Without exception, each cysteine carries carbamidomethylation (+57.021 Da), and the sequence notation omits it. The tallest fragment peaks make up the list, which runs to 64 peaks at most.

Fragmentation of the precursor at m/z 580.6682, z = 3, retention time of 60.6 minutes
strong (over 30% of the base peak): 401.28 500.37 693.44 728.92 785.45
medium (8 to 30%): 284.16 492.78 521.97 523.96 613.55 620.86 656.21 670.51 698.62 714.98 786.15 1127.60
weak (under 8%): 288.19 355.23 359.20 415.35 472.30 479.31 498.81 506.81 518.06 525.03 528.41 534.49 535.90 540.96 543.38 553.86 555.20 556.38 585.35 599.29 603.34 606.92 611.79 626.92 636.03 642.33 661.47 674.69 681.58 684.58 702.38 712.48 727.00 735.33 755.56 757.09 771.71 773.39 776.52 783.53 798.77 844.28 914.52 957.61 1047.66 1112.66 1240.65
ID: GILADEVKEGDIVIIR
Chance of being right: 0.99
Formula: C77H134N20O25 | Theoretical neutral mass: 1738.9829 Da | Intensity explained: 74% | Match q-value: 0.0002 | Neutral mass: 1738.983 Da | Stretches of unproven order: G1-I2, E9-G10
Annotated peaks:
284.16  b3
288.19  y2
355.23  b4
401.28  y3
500.37  y4
506.81  b10(2+)
521.97  y9(2+)
523.96  y14(3+)
599.29  b6
613.55  y5
620.86  b12(2+)
636.03  y11(2+)
670.51  b13(2+)
693.44  y12(2+)
698.62  b7
727.00  b14(2+)
728.92  y13(2+)
783.53  b15(2+)
785.45  y7 or y14(2+)
914.52  y8
1127.60  b11
1240.65  b12

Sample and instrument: Enzyme: trypsin. Fragment m/z values are accurate only to about 0.5.